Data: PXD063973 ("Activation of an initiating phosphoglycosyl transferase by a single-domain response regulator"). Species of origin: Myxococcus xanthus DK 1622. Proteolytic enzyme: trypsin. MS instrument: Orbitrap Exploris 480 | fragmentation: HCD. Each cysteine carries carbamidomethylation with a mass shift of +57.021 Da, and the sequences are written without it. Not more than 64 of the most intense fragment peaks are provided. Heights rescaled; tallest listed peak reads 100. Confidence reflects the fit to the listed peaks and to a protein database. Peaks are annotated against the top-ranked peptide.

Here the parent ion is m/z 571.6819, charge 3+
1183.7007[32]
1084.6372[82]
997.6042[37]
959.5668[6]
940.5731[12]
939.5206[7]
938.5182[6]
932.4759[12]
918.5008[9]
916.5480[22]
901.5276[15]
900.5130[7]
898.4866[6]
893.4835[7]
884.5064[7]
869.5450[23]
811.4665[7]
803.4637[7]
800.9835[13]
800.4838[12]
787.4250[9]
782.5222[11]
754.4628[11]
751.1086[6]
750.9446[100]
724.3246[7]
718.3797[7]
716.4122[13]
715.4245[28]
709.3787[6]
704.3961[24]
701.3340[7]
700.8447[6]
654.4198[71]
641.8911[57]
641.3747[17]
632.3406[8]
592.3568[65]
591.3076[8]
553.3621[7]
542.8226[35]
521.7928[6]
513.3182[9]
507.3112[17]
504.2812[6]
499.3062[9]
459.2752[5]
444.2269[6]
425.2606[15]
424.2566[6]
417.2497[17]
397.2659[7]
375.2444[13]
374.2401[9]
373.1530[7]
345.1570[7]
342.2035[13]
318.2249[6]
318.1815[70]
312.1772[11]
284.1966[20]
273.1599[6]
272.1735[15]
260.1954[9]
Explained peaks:
750.9446,y15^2+
1084.6372,y11
654.4198,y6
318.1815,int VAF
592.3568,y12^2+
641.8911,y13^2+
997.6042,y10
542.8226,y11^2+
1183.7007,y12
715.4245,y14^2+
869.5450,y8
284.1966,b3
417.2497,int VAFV
800.9835,y16^2+ isotope
800.4838,y16^2+
260.1954,y2
499.3062,y10^2+
Peptide call: LVAFVVSGASKPPSLLK [99%]
Molecular formula: C81H137N19O21
Theoretical neutral mass: 1712.0236 Da
Matched intensity: 61%
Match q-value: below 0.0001
Protein match: Amino acid adenyltransferase (MXAN_4305, Q1D4E3)
Position in protein: 444-460
Protein's organism: Myxococcus xanthus
Observed mass: 1712.024 Da